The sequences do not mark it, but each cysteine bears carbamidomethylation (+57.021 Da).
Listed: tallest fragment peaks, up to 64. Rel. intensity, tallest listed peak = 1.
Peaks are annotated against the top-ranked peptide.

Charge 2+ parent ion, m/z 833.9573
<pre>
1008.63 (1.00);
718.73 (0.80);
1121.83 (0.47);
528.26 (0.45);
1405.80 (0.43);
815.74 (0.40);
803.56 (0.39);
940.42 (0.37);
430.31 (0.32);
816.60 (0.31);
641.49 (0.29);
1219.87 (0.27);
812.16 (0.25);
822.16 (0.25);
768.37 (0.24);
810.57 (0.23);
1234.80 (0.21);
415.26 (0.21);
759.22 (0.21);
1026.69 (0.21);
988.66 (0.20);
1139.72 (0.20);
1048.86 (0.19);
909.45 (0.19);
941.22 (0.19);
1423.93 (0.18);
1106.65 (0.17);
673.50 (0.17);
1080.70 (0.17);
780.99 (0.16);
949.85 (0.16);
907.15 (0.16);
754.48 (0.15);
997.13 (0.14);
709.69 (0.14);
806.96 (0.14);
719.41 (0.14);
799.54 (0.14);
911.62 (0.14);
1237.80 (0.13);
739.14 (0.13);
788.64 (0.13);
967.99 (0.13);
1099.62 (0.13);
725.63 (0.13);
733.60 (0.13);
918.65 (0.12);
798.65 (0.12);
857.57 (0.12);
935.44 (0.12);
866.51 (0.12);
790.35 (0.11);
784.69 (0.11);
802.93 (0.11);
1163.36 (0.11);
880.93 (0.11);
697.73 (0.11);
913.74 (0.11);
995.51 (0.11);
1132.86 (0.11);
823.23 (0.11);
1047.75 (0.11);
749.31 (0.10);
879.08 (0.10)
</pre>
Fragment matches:
415.26: b3
430.31: y3
528.26: b4
641.49: b5
810.57: y7
857.57: b7
911.62: y8
1026.69: y9
1106.65: b10-H2O
1139.72: y10
1234.80: y11-H2O
1237.80: b11
1405.80: b12-H2O
1423.93: b12
Possible peptides:
* (carb)-ELELLDTPGILWPK (probable, 90%)
Calculated monoisotopic mass: 1665.8978 Da
Precursor mass error: +1.4 ppm
Backbone bonds with an ion: 7 of 13
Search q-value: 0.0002
Protein match: Ribosome biogenesis GTPase A (rbgA, O31743)
Position in protein: 166-179
Organism: Bacillus subtilis

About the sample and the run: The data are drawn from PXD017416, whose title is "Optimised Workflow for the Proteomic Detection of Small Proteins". Sample: Bacillus subtilis subsp. subtilis str. 168. The proteins were cleaved with trypsin. The spectra were recorded with CID fragmentation. Fragments were measured at unit resolution, so match them within 0.5 m/z.